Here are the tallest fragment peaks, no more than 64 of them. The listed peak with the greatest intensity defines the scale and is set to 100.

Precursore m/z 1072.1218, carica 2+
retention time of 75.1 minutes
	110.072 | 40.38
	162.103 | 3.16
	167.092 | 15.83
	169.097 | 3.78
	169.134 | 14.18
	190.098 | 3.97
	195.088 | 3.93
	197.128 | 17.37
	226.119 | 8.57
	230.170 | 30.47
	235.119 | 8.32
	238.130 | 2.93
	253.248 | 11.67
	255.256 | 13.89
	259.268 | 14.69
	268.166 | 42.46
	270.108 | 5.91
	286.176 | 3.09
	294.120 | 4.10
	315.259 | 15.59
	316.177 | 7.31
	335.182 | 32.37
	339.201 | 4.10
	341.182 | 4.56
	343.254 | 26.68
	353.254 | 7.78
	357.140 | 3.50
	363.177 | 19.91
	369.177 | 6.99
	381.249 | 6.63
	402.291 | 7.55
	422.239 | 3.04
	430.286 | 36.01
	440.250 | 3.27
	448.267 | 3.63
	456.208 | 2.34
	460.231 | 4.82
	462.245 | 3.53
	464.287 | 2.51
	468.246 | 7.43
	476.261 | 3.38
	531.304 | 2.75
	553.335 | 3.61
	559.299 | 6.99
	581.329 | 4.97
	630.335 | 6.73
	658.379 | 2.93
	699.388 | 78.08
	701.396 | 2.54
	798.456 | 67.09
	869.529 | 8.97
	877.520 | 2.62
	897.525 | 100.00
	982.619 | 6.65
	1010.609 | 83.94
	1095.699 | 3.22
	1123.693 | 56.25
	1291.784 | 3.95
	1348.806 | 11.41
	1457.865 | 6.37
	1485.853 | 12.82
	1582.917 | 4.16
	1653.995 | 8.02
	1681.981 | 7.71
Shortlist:
1. [+229.1629]-LSPGDVVIIPAGHPVAITAS [confident, 99%]
Modified residues: a TMT 6/10/11-plex tag on the N-terminus
Chemical formula: C95[13C]4H164N23[15N]O28
Calculated monoisotopic mass: 2142.2251 Da
Bond coverage: 12 of 19
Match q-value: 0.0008
Cleavage: one end was not made by the enzyme
Annotation: 110.07 [H immonium], 167.09 [int. GH-CO], 169.10 [int. PA], 169.13 [int. PV-CO], 195.09 [int. GH], 197.13 [int. PV], 226.12 [int. PAG], 230.17 [intact tag], 235.12 [int. HP], 268.17 [int. PVA], 270.11 [int. PGD], 286.18 [int. AIT], 315.26 [a1], 339.20 [int. IPAG], 343.25 [b1], 357.14 [int. SPGD], 363.18 [int. PAGH], 369.18 [int. PGDV], 381.25 [int. PVAI], 402.29 [a2], 430.29 [b2], 460.23 [int. PAGHP], 468.25 [int. PGDVV], 553.34 [int. PVAITA], 559.30 [int. PAGHPV], 581.33 [int. PGDVVI], 658.38 [y7], 699.39 [b5], 798.46 [b6], 869.53 [a7], 897.53 [b7], 982.62 [a8], 1010.61 [b8], 1095.70 [a9], 1123.69 [b9], 1291.78 [b11], 1348.81 [b12], 1457.87 [a13], 1485.85 [b13], 1582.92 [b14], 1654.00 [a15], 1681.98 [b15]

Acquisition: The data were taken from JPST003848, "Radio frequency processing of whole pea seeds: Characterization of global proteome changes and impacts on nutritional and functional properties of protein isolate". Taxon: Lathyrus oleraceus subsp. oleraceus. Protein isolate from pea seeds, TMT labelling, fractionation into 8 fractions per plex, LC-MS/MS on Q Exactive. Sample details: material: seed protein isolate. Proteins were subjected to digestion with trypsin. Source instrument: Q Exactive.